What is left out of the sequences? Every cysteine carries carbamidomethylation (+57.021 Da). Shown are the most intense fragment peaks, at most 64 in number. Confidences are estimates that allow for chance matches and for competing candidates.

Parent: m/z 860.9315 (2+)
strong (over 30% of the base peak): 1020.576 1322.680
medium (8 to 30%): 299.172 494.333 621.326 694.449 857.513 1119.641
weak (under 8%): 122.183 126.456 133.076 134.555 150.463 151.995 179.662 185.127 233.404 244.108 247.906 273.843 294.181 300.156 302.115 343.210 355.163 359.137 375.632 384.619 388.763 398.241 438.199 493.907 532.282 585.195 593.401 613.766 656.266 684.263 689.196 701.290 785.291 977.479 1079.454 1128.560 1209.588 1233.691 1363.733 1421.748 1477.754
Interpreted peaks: 185.127 [y(1)], 494.333 [y(4)], 593.401 [y(5)], 694.449 [y(6)], 857.513 [y(7)], 1020.576 [y(8)], 1119.641 [y(9)], 1233.691 [y(10)], 1477.754 [y(12)], 244.108 [b(2)], 359.137 [b(3)], 701.290 [b(6)], 585.195 [b(5)-NH3], 684.263 [b(6)-NH3], 302.115 [internal WD]
Assignment: GWDENVYYTVPLVR(+10.01) (almost certain, 99%)
Modifications: a heavy SILAC label on R14
Calculated mass: 1719.8496 Da
Precursor error: -0.7 ppm
Organism: Homo sapiens
Neutral mass: 1719.848 Da
Order not fixed by the main ion series: G1-W2, P11-V13

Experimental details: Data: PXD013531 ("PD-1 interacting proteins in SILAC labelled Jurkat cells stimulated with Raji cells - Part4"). Sample source (organism): Homo sapiens. The study identifies proteins that interact with PD-1 in Jurkat T cells expressing Twin-Strep-tagged PD-1 after contact with SILAC heavy-labelled Raji B cells, expressing or lacking PD-L1, that present the superantigen SEE. Cells were analysed before stimulation and after 2 min of stimulation, in three independent replicates. Sample conditions: strain: Jurkat T cells with heavy-labelled Raji B cells; material: PD-1-OST affinity-purified complexes from cell lysate; extract: Strep-Tactin affinity purification. The enzyme used for digestion was trypsin. These spectra were measured on Orbitrap Fusion Lumos. Fragment m/z values are singly charged equivalents where a charge could be assigned, and as recorded otherwise.